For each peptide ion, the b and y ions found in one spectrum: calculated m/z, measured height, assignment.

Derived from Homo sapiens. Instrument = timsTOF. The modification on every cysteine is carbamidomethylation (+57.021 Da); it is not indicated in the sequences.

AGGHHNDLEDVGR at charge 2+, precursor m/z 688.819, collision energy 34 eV
331.209 31.5 y_3 | 460.205 36.0 b_5 | 574.248 30.6 b_6 | 688.362 23.4 y_6 | 689.275 43.2 b_7 | 802.359 35.1 b_8 | 803.389 44.1 y_7 | 917.432 36.5 y_8 | 1046.429 41.4 b_10 | 1054.491 100.0 y_9
1145.497 15.3 b_11

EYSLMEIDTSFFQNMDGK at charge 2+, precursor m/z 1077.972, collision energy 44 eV
319.161 41.5 y_3 | 380.145 65.9 b_3 | 450.202 36.6 y_4 | 493.229 100.0 b_4 | 564.245 48.8 y_5 | 624.270 43.9 b_5 | 692.303 42.7 y_6 | 753.312 87.2 b_6 | 839.372 25.0 y_7 | 866.396 25.6 b_7
981.423 49.4 b_8 | 986.440 36.0 y_8 | 1073.472 36.6 y_9 | 1082.471 31.7 b_9 | 1169.503 23.2 b_10 | 1174.520 42.1 y_10 | 1289.547 36.6 y_11 | 1316.572 33.5 b_11 | 1402.631 18.9 y_12 | 1463.640 31.7 b_12
1531.673 35.4 y_13 | 1662.714 20.1 y_14

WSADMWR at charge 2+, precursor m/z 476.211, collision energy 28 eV
361.198 24.3 y_2 | 492.239 41.7 y_3 | 591.223 25.0 b_5 | 607.266 42.4 y_4 | 678.303 45.3 y_5 | 765.335 100.0 y_6

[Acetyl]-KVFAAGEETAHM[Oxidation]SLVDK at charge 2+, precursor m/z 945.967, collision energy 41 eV
262.140 25.5 y_2 | 361.208 69.6 y_3 | 1046.515 28.4 b_10 | 1146.546 100.0 y_10 | 1332.610 31.4 y_12 | 1417.642 49.0 b_13

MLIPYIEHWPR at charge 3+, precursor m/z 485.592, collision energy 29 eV
272.172 16.8 y_2 | 362.680 45.5 y_5++ | 419.222 39.6 y_6++ | 458.251 27.1 y_3 | 500.754 45.5 y_7++ | 549.280 100.0 y_8++ | 595.310 24.6 y_4 | 605.822 22.1 y_9++ | 724.353 27.1 y_5 | 837.437 31.2 y_6
1000.500 27.1 y_7 | 1097.553 17.1 y_8

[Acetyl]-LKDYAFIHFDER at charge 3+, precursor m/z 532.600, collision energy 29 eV
284.197 27.6 b_2 | 304.162 39.1 y_2 | 352.162 58.4 y_5++ | 399.224 23.5 b_3 | 408.704 34.6 y_6++ | 419.188 55.1 y_3 | 482.238 100.0 y_7++ | 517.756 42.0 y_8++ | 562.287 22.2 b_4 | 566.257 53.5 y_4
599.288 33.7 y_9++ | 633.324 28.8 b_5 | 646.819 51.0 b_10++ | 656.801 59.3 y_10++ | 703.316 99.6 y_5 | 720.849 29.2 y_11++ | 780.393 21.8 b_6 | 816.400 17.7 y_6 | 893.477 36.2 b_7 | 963.468 23.9 y_7
1034.505 29.2 y_8 | 1312.596 47.7 y_10